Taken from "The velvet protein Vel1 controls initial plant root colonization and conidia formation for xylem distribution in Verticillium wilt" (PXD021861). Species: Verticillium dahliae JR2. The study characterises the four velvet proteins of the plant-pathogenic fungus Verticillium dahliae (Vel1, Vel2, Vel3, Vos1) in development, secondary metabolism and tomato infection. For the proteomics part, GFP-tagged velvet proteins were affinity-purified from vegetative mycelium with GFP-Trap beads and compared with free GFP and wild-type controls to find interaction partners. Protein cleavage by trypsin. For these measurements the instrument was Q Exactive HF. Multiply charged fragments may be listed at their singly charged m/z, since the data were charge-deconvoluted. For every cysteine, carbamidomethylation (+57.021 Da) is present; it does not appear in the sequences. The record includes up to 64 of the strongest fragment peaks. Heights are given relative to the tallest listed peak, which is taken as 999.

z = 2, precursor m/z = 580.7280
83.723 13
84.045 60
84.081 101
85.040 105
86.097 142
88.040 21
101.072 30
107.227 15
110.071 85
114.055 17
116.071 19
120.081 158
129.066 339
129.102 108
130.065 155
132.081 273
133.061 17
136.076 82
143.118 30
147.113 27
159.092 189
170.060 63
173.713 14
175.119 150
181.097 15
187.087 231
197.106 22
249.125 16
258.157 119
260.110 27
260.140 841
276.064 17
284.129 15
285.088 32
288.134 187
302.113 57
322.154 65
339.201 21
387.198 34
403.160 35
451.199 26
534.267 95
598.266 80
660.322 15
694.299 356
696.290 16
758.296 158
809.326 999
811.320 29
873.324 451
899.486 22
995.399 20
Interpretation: TWDCFEM[+15.9949]R
Probability correct: 0.99
Molecular formula: C49H69N13O16S2
Monoisotopic mass: 1159.4427 Da
Stretches of unproven order: T1-W2
Ion assignments: 84.045 immonium E-H2O, 88.040 immonium D, 120.081 immonium F, 159.092 immonium W, 175.119 y(1), 258.157 y(2)-CH4SO, 260.140 a(2), 288.134 b(2), 322.154 y(2), 387.198 y(3)-CH4SO, 403.160 b(3), 451.199 y(3), 534.267 y(4)-CH4SO, 598.266 y(4), 694.299 y(5)-CH4SO, 758.296 y(5), 809.326 y(6)-CH4SO, 873.324 y(6), 995.399 y(7)-CH4SO